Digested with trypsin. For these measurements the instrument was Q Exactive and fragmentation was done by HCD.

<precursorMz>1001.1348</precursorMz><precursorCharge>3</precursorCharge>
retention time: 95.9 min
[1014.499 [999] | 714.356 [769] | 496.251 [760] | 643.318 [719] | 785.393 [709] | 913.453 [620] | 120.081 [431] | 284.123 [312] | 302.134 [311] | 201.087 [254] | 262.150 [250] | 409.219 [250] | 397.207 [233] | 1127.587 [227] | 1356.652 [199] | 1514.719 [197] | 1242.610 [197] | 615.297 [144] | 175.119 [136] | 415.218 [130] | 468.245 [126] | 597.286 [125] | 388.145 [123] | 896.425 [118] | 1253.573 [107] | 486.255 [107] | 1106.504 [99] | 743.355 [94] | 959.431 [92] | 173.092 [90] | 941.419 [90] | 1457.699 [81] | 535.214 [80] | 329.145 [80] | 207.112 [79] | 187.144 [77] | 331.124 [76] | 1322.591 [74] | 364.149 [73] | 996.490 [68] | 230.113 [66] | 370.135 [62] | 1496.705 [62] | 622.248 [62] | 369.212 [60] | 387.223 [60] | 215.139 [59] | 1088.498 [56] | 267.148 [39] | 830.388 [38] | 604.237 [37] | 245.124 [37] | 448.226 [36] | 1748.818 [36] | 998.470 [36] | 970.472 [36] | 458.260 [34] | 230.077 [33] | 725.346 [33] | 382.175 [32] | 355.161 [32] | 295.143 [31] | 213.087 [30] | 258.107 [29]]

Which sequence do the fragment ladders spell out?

A neutral mass of 3000.383 Da follows from the precursor at m/z 1001.1348 with charge 3+.

Start at 19.018 (water plus a proton) and follow the y series from the C-terminus:
y1 175.119: +156.101 = R
y2 262.150: +87.031 = S
y3 409.219: +147.069 = F
y4 496.251: +87.032 = S
y5 643.318: +147.067 = F
y6 714.356: +71.038 = A
y7 785.393: +71.037 = A
y8 913.453: +128.060 = Q
y9 1014.499: +101.046 = T
y10 1127.587: +113.088 = L/I
y11 1242.610: +115.023 = D
y12 1356.652: +114.042 = N
y13 1457.699: +101.047 = T
y14 1514.719: +57.020 = G
y16 1748.818: +234.099 = possibly A + Y, or F + S, or H + P
End of the y ladder to MH+: 1252.57 = unidentified residues

b series (read from the N-terminus; start 1.007, a proton):
b2 201.087: +200.080 = possibly A + E, or C + P
b3 302.134: +101.047 = T
b4 415.218: +113.084 = L/I
b5 486.255: +71.037 = A
b6 615.297: +129.042 = E
b7 743.355: +128.058 = Q
b8 830.388: +87.033 = S
b9 959.431: +129.043 = E
b10 1106.504: +147.073 = F
b11 1253.573: +147.069 = F

Reading, N- to C-terminus: [200.080]TLAEQSEFF[234.099]GTNDLTQAAFSFSR (unresolved stretches are given as masses). Any L could be I.

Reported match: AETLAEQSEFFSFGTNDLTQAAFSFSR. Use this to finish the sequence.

200.080 Da is AE, whose residues add up to 200.080.
234.099 Da is SF, whose residues add up to 234.100.
Its calculated mass is 3000.378 Da, and the precursor gives 3000.383.

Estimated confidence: 0.99
Explained peaks:
1014.499	y(9)
714.356	y(6)
496.251	y(4)
643.318	y(5)
785.393	y(7)
913.453	y(8)
120.081	immonium F
284.123	b(3)-18
302.134	b(3)
201.087	b(2)
262.150	y(2)
409.219	y(3)
397.207	b(4)-18
1127.587	y(10)
1356.652	y(12)
1514.719	y(14)
1242.610	y(11)
615.297	b(6)
175.119	y(1)
415.218	b(4)
468.245	b(5)-18
597.286	b(6)-18
388.145	int GTND
896.425	y(8)-17
1253.573	b(11)
486.255	b(5)
1106.504	b(10)
743.355	b(7)
959.431	b(9)
173.092	a(2)
941.419	b(9)-18
1457.699	y(13)
329.145	int AEQ
187.144	int TL-28
331.124	int TND
1322.591	b(12)-18
364.149	int SEF
996.490	y(9)-18
230.113	int TQ
1496.705	y(14)-18
387.223	a(4)
215.139	int TL
267.148	int FF-28
830.388	b(8)
245.124	y(2)-17
448.226	y(8)-18^2
1748.818	y(16)
458.260	a(5)
230.077	int ND
725.346	b(7)-18
382.175	int FFS
295.143	int FF
258.107	int EQ